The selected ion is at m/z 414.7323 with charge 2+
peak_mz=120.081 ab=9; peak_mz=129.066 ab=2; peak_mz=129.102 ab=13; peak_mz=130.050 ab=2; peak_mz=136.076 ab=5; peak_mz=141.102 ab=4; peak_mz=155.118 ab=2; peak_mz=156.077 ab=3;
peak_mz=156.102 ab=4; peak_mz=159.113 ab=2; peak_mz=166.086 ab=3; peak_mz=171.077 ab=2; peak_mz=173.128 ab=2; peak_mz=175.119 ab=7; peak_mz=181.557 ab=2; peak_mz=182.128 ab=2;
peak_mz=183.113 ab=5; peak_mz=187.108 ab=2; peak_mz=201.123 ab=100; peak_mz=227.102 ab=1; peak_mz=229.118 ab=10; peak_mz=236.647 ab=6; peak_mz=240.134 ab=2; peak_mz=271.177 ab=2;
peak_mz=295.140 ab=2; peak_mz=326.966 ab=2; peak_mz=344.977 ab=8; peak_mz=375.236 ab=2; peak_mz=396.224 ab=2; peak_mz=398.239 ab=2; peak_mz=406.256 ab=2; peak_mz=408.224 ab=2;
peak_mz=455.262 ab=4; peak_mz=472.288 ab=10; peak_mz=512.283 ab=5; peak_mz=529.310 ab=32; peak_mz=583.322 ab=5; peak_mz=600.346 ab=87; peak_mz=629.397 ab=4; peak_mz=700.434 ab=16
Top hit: DIAGPSIR
How sure: 99%
Mods: none; Formula: C35H61N11O12; Monoisotopic mass: 827.4501 Da; Cleavages seen: 5 of 7; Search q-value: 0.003; From protein: Non-selective voltage-gated ion channel VDAC1 (VDAC1, P21796); Measured neutral mass: 827.450 Da; Termini: one end was not made by the enzyme; Stretches of unproven order: D1-I2, S6-I7
Assigned peaks: 201.123 is a2, 600.346 is y6, 529.310 is y5, 472.288 is y4, 229.118 is b2, 175.119 is y1, 236.647 is y4^2, 512.283 is y5-NH3, 583.322 is y6-NH3, 455.262 is y4-NH3, 375.236 is y3, 271.177 is y2-NH3, 129.066 is internal-AG

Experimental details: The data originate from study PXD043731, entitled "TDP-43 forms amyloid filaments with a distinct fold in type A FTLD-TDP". The sample comes from Homo sapiens. Digestion protease: chymotrypsin. Fragmentation was carried out by HCD, with Orbitrap Eclipse as the instrument.